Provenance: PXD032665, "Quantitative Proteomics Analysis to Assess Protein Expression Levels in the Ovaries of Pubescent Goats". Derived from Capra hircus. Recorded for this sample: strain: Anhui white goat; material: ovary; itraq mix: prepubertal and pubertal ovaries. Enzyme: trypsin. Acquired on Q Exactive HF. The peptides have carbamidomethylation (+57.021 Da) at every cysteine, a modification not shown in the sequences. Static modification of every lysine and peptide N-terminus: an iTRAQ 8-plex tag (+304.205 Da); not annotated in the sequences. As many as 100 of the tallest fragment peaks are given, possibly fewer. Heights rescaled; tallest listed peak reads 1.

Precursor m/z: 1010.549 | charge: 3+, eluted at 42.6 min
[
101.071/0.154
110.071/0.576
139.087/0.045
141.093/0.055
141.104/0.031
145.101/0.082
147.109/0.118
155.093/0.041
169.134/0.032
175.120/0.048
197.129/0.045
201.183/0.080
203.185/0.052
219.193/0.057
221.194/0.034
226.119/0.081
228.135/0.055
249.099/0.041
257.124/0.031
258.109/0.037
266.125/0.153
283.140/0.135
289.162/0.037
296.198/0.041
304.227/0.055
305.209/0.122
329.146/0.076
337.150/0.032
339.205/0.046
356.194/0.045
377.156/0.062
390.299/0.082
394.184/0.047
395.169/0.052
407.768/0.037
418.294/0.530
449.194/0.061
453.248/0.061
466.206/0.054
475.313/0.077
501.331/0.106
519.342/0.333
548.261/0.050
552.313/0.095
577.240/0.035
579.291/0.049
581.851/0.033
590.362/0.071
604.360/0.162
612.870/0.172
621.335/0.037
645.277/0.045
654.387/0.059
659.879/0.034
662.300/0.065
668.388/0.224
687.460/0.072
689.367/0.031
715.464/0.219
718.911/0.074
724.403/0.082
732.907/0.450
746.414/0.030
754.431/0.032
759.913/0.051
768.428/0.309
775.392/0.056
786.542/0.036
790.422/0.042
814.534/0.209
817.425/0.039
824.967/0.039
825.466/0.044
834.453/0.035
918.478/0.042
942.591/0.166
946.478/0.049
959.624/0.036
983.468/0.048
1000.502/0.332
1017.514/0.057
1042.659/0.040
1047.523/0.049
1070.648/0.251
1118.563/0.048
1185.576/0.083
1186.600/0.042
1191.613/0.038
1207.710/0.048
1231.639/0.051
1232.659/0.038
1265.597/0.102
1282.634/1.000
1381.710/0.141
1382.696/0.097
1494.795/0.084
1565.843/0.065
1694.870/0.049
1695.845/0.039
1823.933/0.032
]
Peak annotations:
175.120  y1 +R
289.162  y2 +N
449.194  y3 +C
548.261  y4 +V
662.300  y5 +N
775.392  y6 +L
1000.502  y8 +PQ
1185.576  y10 +GQ
1282.634  y11 +P
1381.710  y12 +V
1494.795  y13 +L
1565.843  y14 +A
1694.870  y15 +E
418.294  b1 +I
519.342  b2 +T
715.464  b4 +PV
814.534  b5 +V
942.591  b6 +Q
1070.648  b7 +Q
1207.710  b8 +H
604.360  b8^2
668.388  b9^2 +Q
732.907  b10^2 +E
768.428  b11^2 +A
824.967  b12^2 +L
266.125  y4-NH3^2
645.277  y5-NH3
983.468  y8-NH3
1265.597  y11-NH3
501.331  b2-H2O
659.879  b9-NH3^2
724.403  b10-NH3^2
759.913  b11-NH3^2
390.299  a1
786.542  a5
1042.659  a7
169.134  internal PV-CO
197.129  internal PV
226.119  internal QP
228.135  internal VQ
257.124  internal QQ
258.109  internal QE
283.140  internal PGQ
296.198  internal PVV
329.146  internal QEA
339.205  internal PQL
356.194  internal VQQ
377.156  internal HQE-H2O
394.184  internal QQH
395.169  internal HQE
453.248  internal PQLN
466.206  internal HQEA
552.313  internal PVVQQ
621.335  internal PGQPQL
101.071  Imm-Q
110.071  Imm-H
825.466  b12^2 iso1
Call: ITPVVQQHQEALVPGQPQLNVCNR (0.99)
PTMs: only the fixed ones
Molecular formula: C124[13C]7H217N40[15N]O39S
Monoisotopic mass: 3028.6183 Da
Share of listed intensity explained: 76%
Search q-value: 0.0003
Precursor neutral mass: 3028.625 Da
Residues the ladder does not order: P3-V4, G15-Q16, P17-Q18